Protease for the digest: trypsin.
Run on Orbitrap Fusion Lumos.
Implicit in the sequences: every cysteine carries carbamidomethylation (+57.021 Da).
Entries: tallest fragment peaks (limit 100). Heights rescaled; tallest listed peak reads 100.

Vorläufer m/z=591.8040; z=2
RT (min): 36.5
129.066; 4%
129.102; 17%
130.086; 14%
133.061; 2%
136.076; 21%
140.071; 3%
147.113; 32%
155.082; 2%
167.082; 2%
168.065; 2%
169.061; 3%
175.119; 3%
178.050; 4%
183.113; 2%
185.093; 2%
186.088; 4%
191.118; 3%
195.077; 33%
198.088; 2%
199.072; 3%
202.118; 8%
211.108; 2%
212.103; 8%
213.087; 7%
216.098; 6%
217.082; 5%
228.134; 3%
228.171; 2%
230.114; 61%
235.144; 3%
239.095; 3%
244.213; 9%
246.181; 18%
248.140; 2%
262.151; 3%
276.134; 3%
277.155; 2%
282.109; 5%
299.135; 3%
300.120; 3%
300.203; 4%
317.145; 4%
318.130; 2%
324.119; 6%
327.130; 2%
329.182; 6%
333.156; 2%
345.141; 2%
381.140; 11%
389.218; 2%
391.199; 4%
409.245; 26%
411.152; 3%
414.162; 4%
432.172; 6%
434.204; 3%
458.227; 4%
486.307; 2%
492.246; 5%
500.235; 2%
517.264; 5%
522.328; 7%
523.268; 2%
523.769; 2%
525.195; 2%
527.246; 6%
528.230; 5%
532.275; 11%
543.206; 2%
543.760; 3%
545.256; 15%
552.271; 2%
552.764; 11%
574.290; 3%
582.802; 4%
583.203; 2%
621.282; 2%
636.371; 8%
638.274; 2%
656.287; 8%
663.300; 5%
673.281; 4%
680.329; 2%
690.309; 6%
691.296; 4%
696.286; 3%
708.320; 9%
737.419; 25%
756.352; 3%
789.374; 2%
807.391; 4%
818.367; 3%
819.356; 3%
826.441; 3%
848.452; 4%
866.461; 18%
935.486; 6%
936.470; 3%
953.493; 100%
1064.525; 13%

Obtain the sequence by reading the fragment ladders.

Precursor m/z 591.8040 at 2+ works out to 1181.593 Da neutral mass.

y ions in order from the C-terminus, measured from water plus a proton (19.018):
y1 147.113: +128.095 = K
y2 246.181: +99.068 = V
y3 409.245: +163.064 = Y
y4 522.328: +113.083 = L/I
y5 636.371: +114.043 = N
y6 737.419: +101.048 = T
y7 866.461: +129.042 = E
y8 953.493: +87.032 = S
MH+ - last y ion: 229.11 = a gap that may be Q + T (this step gives no order)

b series from the N-terminal end, starting value H+ (1.007):
b2 230.114: +229.107 = a gap that may be Q + T (this step gives no order)
b3 317.145: +87.031 = S

Result: <229.107>SETNLYVK, incomplete where a mass is shown. I and L are not distinguished.

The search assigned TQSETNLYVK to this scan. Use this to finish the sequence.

TQ accounts for the 229.107 gap (calc. 229.106).
The whole peptide comes to 1181.593 Da, against 1181.593 measured.

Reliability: 99%
Fragment annotation: y(1) at 147.113 | y(2) at 246.181 | y(3) at 409.245 | y(4) at 522.328 | y(5) at 636.371 | y(6) at 737.419 | y(7) at 866.461 | y(8) at 953.493 | b(2) at 230.114 | b(3) at 317.145 | y(1)-H2O at 129.102 | y(1)-NH3 at 130.086 | y(2)-H2O at 228.171 | y(7)-H2O at 848.452 | y(8)-H2O at 935.486 | y(8)-NH3 at 936.470 | y(9)-NH3 at 1064.525 | y(9)-H2O++ at 532.275 | b(2)-H2O at 212.103 | b(2)-NH3 at 213.087 | b(3)-H2O at 299.135 | b(3)-NH3 at 300.120 | b(7)-H2O at 756.352 | a(2) at 202.118 | prec-H2O++ at 582.802 | QS-H2O internal at 198.088 | SE-H2O internal at 199.072 | QS internal at 216.098 | SE internal at 217.082 | NL internal at 228.134 | LY internal at 277.155 | SET internal at 318.130 | QSE-H2O internal at 327.130 | TNL internal at 329.182 | QSE internal at 345.141 | NLY internal at 391.199 | SETN internal at 432.172 | ETNL internal at 458.227 | TNLY internal at 492.246 | Y immonium at 136.076